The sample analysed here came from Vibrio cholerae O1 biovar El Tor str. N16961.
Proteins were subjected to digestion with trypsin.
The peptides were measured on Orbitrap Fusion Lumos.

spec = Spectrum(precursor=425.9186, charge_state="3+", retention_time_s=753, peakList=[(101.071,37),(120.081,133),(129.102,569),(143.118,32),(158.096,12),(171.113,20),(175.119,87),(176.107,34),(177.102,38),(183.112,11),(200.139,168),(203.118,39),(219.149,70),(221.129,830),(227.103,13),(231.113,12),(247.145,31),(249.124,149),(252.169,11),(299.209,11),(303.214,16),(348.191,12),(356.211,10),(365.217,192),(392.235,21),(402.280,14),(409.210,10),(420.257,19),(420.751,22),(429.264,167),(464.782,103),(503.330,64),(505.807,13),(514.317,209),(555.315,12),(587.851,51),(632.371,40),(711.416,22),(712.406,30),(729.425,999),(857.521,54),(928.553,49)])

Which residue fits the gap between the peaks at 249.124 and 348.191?
The two peaks differ by 99.067; this matches valine (V), residue mass 99.068.

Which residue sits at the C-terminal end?
The residue is arginine (R).

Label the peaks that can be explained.
175.119 y1, 303.214 y2, 402.280 y3, 503.330 y4, 252.169 y4(2+), 632.371 y5, 729.425 y6, 365.217 y6(2+), 857.521 y7, 429.264 y7(2+), 928.553 y8, 464.782 y8(2+), 514.317 y9(2+), 587.851 y10(2+), 392.235 y10(3+), 249.124 b2, 348.191 b3, 711.416 y6-18, 356.211 y6-18(2+), 420.257 y7-18(2+), 420.751 y7-17(2+), 505.807 y9-17(2+), 231.113 b2-18, 221.129 a2, 143.118 internal VA-28, 171.113 internal VA, 200.139 internal AK, 219.149 internal FV-28, 227.103 internal PE, 247.145 internal FV, 299.209 internal VAK, 555.315 internal PETVK, 120.081 imm F

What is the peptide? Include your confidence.
TFVAKPETVKR
Confidence in the match: 0.99